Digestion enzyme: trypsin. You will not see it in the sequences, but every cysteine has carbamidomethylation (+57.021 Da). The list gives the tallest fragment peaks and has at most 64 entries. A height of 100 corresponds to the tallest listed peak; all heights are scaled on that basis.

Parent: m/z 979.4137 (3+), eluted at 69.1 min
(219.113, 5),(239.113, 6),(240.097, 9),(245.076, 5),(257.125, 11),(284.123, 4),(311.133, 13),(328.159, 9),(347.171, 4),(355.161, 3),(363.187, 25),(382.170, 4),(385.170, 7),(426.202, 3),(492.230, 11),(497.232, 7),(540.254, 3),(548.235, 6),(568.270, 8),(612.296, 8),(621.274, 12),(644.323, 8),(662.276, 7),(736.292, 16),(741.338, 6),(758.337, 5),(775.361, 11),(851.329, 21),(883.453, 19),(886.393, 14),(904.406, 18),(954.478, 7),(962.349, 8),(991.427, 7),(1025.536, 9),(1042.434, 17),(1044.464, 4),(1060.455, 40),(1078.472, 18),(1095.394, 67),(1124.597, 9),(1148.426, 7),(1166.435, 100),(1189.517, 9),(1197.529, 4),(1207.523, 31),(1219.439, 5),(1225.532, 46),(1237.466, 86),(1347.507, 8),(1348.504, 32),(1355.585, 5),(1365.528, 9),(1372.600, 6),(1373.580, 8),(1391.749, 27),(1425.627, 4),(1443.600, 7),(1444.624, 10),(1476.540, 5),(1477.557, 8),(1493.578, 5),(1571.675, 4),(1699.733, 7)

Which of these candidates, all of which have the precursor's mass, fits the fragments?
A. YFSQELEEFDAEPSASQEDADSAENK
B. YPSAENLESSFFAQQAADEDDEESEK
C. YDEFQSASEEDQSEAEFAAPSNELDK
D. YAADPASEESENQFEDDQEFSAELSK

Candidate B. How many b and y ions match? 1 for A, 20 for B, 0 for C and 0 for D.

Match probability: 0.98
Ions assigned: 219.113 [internal FA], 245.076 [internal DE], 257.125 [internal QQ], 328.159 [internal AQQ], 347.171 [internal FAQ], 363.187 [y3], 385.170 [internal PSAE], 492.230 [y4], 548.235 [b5], 612.296 [internal PSAENL], 621.274 [y5], 662.276 [b6], 736.292 [y6], 758.337 [b7-NH3], 775.361 [b7], 851.329 [y7], 886.393 [b8-H2O], 904.406 [b8], 962.349 [y8-H2O], 991.427 [b9], 1060.455 [b10-H2O], 1078.472 [b10], 1095.394 [y9], 1148.426 [y10-H2O], 1166.435 [y10], 1207.523 [b11-H2O], 1219.439 [y11-H2O], 1225.532 [b11], 1237.466 [y11], 1347.507 [y12-H2O], 1348.504 [y12-NH3], 1355.585 [b12-NH3], 1365.528 [y12], 1372.600 [b12], 1425.627 [b13-H2O], 1476.540 [y13-NH3], 1493.578 [y13], 1571.675 [b14], 1699.733 [b15]